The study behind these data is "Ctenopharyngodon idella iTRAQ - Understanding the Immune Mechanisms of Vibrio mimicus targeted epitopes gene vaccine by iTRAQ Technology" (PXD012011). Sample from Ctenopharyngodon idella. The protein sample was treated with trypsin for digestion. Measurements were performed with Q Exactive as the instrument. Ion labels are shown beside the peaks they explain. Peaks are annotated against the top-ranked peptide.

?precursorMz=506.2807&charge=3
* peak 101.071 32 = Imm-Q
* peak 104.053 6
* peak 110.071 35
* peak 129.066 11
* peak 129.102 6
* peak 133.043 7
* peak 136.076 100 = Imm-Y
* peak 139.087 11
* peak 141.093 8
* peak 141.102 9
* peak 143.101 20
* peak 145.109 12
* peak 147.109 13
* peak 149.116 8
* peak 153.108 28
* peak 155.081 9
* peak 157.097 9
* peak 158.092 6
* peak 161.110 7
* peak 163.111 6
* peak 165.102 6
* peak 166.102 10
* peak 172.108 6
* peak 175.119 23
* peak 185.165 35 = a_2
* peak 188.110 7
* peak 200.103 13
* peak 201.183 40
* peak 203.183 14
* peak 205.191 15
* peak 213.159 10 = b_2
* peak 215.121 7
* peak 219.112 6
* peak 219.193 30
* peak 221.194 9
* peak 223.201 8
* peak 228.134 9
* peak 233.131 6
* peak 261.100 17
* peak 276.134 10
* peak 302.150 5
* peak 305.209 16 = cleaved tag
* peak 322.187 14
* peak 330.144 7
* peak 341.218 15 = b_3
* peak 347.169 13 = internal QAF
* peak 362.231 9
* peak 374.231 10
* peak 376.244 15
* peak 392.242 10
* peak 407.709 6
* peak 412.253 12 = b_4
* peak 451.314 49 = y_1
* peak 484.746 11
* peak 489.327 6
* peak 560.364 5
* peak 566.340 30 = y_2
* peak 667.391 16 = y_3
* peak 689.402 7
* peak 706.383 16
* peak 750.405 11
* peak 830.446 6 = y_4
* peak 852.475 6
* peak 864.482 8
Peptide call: LVQAFQYTDK[iTRAQ8plex]
Probability: 0.99
Modifications: an iTRAQ 8-plex tag on K10; Chemical formula: C63[13C]7H109N16[15N]O20; Calculated monoisotopic mass: 1515.8240 Da; Explained intensity: 36%; Backbone bonds with an ion: 7 of 9; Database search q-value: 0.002; Taxon: Ctenopharyngodon idella; Order taken from the database: L1-V2, F5-Q6